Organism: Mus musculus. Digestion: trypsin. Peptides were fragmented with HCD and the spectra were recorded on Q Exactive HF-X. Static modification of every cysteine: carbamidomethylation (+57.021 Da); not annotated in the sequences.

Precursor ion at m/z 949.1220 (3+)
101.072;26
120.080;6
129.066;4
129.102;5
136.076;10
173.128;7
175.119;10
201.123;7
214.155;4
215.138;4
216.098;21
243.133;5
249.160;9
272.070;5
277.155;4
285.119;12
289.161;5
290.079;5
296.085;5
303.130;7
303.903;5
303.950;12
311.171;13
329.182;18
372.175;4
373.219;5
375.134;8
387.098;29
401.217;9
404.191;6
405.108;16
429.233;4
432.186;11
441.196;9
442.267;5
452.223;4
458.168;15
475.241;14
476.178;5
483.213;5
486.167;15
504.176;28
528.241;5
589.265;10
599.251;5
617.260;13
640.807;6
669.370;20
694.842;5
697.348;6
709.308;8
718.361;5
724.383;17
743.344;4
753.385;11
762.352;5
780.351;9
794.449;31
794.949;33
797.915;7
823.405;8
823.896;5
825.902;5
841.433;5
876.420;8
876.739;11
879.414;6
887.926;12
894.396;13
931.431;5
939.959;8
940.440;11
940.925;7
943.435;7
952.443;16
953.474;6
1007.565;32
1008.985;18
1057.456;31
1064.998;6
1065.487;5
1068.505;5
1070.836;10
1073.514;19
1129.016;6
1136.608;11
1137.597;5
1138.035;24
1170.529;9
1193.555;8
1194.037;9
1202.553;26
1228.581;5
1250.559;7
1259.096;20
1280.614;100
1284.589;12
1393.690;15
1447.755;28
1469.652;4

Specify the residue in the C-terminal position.
R, arginine.

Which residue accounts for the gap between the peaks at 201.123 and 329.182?
The residue matching the gap of 128.059 is glutamine (Q), residue mass 128.059.

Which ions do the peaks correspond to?
m/z 1202.553: y19 2+
m/z 101.072: immonium Q
m/z 1138.035: y18 2+
m/z 1259.096: y20 2+
m/z 1073.514: y17 2+
m/z 329.182: b3
m/z 1008.985: y16 2+
m/z 952.443: y15 2+
m/z 475.241: y3
m/z 311.171: b3-H2O
m/z 887.926: y14 2+
m/z 136.076: immonium Y
m/z 175.119: y1
m/z 1194.037: y19-NH3 2+
m/z 823.405: y13 2+
m/z 1193.555: y19-H2O 2+
m/z 201.123: b2
m/z 1250.559: y20-NH3 2+
m/z 173.128: a2
m/z 943.435: prec-NH3 3+
m/z 879.414: y14-NH3 2+
m/z 1129.016: y18-H2O 2+
m/z 1064.998: y17-NH3 2+
m/z 718.361: y5
m/z 442.267: b4
m/z 694.842: y11 2+
m/z 372.175: int LEE

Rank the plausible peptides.
LSQLEEELEEEQNNSELLKDHYR
ID confidence: near certain, 99%